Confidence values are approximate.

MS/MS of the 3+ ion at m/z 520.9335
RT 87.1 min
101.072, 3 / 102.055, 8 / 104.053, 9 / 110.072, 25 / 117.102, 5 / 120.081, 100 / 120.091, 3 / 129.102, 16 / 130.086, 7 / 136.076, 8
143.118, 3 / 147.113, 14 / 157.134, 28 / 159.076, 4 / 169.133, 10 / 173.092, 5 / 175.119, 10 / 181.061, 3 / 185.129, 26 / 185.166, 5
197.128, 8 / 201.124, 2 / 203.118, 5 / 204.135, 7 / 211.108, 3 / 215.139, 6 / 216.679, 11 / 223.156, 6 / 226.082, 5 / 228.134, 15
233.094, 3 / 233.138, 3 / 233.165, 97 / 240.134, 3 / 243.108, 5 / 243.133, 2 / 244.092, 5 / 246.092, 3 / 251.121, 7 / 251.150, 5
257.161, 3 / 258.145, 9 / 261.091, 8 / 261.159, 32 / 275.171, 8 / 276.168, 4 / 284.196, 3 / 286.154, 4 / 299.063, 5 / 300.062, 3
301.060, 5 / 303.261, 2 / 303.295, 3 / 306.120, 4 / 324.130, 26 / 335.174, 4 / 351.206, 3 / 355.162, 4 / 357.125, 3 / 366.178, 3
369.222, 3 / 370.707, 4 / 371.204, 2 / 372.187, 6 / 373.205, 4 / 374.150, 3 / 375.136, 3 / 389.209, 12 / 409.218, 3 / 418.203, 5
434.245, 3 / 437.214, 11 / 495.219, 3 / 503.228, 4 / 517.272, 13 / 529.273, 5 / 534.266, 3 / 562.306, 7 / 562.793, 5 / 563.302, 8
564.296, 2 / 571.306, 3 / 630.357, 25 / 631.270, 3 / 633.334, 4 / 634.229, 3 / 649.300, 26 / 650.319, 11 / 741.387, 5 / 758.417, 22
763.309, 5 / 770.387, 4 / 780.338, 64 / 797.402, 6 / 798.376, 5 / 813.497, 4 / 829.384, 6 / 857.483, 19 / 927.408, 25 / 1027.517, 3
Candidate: DAHIPVVEEHVMGK
Conf.: 90%
Other contenders: n/a
Formula: C68H109N19O21S; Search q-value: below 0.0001; Organism: Homo sapiens; Precursor neutral mass: 1559.779 Da
Marked peaks:
102.055: Imm-E
104.053: Imm-M
110.072: Imm-H
129.102: y1-H2O
130.086: y1-NH3
147.113: y1
159.076: a2
204.135: y2
286.154: y5++
306.120: b3-H2O
324.130: b3
335.174: y3
409.218: a4
434.245: y4
437.214: b4
534.266: b5
562.793: y10++
571.306: y5
633.334: b6
829.384: y7
1027.517: y9
Probably mixed in: AIVQLVNER (2+), giving y1 175.119, b2 185.129, b3 284.196, y3 418.203, y4 517.272, y5 630.357, y6 758.417, y7 857.483

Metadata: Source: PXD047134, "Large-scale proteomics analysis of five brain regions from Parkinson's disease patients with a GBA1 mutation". Sample species: Homo sapiens. Experimental condition: material: brain tissue; clinical group: control. Enzyme: trypsin. These are HCD spectra acquired on Q Exactive HF.